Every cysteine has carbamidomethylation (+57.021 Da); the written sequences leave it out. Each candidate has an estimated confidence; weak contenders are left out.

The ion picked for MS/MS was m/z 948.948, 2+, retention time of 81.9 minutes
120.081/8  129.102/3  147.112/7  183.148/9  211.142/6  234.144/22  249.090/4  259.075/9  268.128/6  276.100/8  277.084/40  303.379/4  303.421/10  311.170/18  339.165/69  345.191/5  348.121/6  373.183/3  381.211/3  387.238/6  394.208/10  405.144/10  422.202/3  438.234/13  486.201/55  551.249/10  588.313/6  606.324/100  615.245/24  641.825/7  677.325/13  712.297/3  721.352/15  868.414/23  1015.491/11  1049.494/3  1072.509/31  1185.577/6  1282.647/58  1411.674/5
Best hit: [Gln->pyro-Glu]-QVGAM[Oxidation]EPLGFFDPAGFSK
How sure: 99%
Other candidates: none close
PTMs: cyclisation to pyroglutamate on the N-terminus and oxidation on M5; Matched intensity: 93%; Backbone bonds with an ion: 14 of 17; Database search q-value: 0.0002; Order not fixed by the main ion series: Q1-G3, P13-A14
Peak annotations:
147.112: y1
234.144: y2
381.211: y3
438.234: y4
606.324: y6
721.352: y7
868.414: y8
1015.491: y9
1072.509: y10
1282.647: y12
641.825: y12++
1411.674: y13
268.128: b3
339.165: b4
486.201: b5
615.245: b6
712.297: b7
129.102: y1-H2O
588.313: y6-H2O
422.202: b5-CH4SO
551.249: b6-CH4SO
311.170: a4
183.148: PL-CO internal
211.142: PL internal
249.090: M[Oxidation]E-CO internal
259.075: M[Oxidation]E-H2O internal
276.100: GAM[Oxidation] internal
277.084: M[Oxidation]E internal
348.121: AM[Oxidation]E internal
373.183: PAGF internal
405.144: GAM[Oxidation]E internal
677.325: PLGFFD internal
120.081: immonium F

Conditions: The digest was prepared with trypsin. Ion dissociation was performed by HCD.